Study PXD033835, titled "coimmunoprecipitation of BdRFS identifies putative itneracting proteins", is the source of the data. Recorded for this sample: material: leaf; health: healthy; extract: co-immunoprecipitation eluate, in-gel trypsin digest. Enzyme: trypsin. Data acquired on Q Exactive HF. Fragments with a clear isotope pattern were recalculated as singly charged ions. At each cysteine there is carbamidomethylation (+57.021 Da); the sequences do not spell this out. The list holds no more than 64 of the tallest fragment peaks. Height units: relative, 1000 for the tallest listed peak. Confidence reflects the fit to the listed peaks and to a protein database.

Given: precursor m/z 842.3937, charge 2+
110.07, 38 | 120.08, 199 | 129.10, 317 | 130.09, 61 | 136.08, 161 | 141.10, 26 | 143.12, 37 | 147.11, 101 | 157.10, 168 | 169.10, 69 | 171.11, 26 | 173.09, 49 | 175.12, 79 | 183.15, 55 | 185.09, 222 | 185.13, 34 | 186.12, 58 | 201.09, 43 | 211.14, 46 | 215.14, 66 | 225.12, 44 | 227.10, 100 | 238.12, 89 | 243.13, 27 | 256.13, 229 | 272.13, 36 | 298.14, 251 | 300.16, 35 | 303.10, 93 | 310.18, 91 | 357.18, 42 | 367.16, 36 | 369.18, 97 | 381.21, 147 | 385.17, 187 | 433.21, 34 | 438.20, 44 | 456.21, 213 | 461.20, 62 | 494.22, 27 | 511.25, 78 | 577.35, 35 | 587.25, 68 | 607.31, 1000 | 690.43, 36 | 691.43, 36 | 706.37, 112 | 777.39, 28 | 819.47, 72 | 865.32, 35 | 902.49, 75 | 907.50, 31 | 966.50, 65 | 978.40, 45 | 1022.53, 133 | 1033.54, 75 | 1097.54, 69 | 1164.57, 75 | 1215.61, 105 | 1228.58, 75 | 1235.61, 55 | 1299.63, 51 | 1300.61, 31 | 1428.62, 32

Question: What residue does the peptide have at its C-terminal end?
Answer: It is lysine (K).

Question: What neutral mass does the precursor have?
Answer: By the relation M = (m/z − 1.00728) × 2, M is 1682.773 Da.

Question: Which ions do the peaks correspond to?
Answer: 147.11: y1, 310.18: y2, 381.21: y3, 607.31: y5, 706.37: y6, 819.47: y7, 966.50: y8, 1097.54: y9, 1228.58: y10, 185.09: b2, 256.13: b3, 385.17: b4, 456.21: b5, 587.25: b6, 865.32: b8, 978.40: b9, 129.10: y1-H2O, 130.09: y1-NH3, 1033.54: y9-CH4SO, 238.12: b3-H2O, 367.16: b4-H2O, 438.20: b5-H2O, 157.10: a2, 357.18: a4, 141.10: int PA-CO, 169.10: int PA, 173.09: int AE-CO, 201.09: int AE, 227.10: int PE, 272.13: int AEA, 298.14: int PAE, 369.18: int PAEA, 136.08: immonium Y

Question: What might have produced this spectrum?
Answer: SPAEAMMM(ox)LVPEAYK
Chance of being right: 0.95

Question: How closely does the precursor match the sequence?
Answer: The deviation from the calculated m/z of 842.3932 is +0.6 ppm.

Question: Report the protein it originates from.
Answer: glutamate synthase (ferredoxin) (LOC100827937, I1GRK9), residues 380 to 394.